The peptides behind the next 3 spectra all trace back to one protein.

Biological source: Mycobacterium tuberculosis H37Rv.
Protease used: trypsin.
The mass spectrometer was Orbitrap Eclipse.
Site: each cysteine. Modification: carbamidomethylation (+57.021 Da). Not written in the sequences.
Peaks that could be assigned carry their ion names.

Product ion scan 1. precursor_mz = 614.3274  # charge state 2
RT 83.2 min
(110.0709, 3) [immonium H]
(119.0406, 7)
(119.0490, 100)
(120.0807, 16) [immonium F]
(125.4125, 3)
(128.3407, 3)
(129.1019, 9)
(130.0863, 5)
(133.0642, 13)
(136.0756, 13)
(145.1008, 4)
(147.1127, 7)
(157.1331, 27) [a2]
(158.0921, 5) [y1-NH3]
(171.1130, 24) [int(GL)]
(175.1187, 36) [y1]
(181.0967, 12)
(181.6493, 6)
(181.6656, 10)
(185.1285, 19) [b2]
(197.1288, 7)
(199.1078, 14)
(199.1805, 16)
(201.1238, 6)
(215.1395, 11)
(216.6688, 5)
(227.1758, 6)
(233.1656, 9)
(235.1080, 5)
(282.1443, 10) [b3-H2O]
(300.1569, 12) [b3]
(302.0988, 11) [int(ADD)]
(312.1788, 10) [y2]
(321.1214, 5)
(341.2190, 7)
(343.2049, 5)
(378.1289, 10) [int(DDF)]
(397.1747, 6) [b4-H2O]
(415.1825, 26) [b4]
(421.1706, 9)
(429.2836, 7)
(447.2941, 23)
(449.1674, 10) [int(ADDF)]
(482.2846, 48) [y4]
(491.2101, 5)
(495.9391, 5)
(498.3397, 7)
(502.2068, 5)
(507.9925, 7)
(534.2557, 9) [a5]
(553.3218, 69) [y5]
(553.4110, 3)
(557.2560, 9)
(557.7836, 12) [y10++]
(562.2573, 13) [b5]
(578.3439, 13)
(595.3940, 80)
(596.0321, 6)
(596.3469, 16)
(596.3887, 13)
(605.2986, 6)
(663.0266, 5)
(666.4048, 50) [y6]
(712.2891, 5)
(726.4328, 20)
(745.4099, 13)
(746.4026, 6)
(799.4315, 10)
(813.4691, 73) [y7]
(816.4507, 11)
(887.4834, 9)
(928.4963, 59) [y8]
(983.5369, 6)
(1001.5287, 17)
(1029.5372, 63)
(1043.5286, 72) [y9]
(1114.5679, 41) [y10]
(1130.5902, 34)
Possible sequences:
1. IADDFLAGLHR (confidence 99%)

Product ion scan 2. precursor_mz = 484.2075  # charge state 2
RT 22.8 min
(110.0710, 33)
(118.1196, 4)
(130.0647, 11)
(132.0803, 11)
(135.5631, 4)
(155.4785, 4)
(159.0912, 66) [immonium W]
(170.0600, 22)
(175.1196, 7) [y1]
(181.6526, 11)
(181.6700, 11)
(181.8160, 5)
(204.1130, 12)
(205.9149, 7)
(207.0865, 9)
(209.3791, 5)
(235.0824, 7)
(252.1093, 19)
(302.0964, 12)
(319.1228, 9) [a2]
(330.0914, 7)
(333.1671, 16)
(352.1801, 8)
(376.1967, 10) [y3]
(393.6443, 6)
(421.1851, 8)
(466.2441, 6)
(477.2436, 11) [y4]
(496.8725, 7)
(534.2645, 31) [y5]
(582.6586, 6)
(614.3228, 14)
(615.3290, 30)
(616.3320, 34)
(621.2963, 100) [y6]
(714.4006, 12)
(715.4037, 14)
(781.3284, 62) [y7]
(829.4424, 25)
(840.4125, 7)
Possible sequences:
1. WCSGTSNR (confidence 99%)

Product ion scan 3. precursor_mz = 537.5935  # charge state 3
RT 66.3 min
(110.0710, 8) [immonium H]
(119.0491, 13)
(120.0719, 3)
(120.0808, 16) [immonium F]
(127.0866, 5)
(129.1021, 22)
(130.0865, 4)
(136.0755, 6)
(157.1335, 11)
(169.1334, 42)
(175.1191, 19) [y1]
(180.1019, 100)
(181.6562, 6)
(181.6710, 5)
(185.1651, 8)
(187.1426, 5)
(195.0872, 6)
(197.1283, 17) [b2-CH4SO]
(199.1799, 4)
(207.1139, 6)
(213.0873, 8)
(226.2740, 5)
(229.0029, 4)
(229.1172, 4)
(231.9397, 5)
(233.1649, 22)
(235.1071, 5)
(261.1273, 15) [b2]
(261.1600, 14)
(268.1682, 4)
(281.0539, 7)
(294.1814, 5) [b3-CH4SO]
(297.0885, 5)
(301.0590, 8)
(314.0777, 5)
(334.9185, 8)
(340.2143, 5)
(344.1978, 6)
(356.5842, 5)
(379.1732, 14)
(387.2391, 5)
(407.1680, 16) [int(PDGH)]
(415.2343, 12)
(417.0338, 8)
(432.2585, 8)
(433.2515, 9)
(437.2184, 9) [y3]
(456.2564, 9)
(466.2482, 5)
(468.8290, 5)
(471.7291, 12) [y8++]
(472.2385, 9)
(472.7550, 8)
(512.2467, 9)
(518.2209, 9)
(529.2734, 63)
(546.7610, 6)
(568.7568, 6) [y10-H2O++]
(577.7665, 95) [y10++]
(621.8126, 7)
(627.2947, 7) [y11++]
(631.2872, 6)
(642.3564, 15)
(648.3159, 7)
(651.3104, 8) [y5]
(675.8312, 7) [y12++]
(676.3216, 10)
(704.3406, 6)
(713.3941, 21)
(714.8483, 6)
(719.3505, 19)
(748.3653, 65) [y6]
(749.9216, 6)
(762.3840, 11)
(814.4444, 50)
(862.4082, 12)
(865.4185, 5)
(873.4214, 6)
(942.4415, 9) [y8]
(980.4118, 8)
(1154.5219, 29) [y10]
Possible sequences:
1. LM(+15.99)PVPDGHPDVFDR (confidence 99%)

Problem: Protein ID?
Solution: Conserved protein (Rv0466, O53751).

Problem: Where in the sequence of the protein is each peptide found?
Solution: LMPVPDGHPDVFDR (7-20), WCSGTSNR (88-95), IADDFLAGLHR (130-140).

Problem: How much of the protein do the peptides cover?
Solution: In residues: 33 of 264, or 12%.